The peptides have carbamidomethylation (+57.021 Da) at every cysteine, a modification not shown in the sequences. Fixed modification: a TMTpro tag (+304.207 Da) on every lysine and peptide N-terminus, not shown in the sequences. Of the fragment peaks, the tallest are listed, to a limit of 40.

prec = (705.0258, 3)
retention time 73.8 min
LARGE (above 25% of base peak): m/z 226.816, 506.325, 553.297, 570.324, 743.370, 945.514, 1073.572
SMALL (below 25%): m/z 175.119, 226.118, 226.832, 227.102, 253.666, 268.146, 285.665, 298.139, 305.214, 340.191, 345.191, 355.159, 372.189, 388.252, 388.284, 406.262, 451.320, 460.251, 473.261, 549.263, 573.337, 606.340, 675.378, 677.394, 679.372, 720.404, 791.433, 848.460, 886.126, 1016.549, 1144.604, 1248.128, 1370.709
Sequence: TM(+15.99)W(+3.99)PEAGAPGAFIAVDR [90%]
PTMs: oxidation on M2 and oxidation to kynurenine on W3 | Formula: C88[13C]7H146N22[15N]2O28S | Calculated monoisotopic mass: 2112.0635 Da | Mass error: -3.7 ppm | Intensity explained: 62% | Protein match: EF-hand domain-containing protein (Bd2723, Q6MJP7) | Neutral mass: 2112.056 Da | Order taken from the database: P4-E5, A14-D16
Assigned peaks: 175.12: y1; 226.12: internal GAP; 227.10: internal PE; 298.14: internal PEA; 305.21: cleaved tag; 355.16: internal PEAG; 372.19: y3-17; 406.26: b1; 460.25: y4; 473.26: y9(2+); 553.30: b2; 573.34: y5; 679.37: b3-64; 720.40: y6; 743.37: b3; 791.43: y7; 848.46: y8; 945.51: y9; 1016.55: y10; 1073.57: y11; 1144.60: y12; 1370.71: y14

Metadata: The proteins underwent trypsin digestion. Spectra from Orbitrap Fusion Lumos.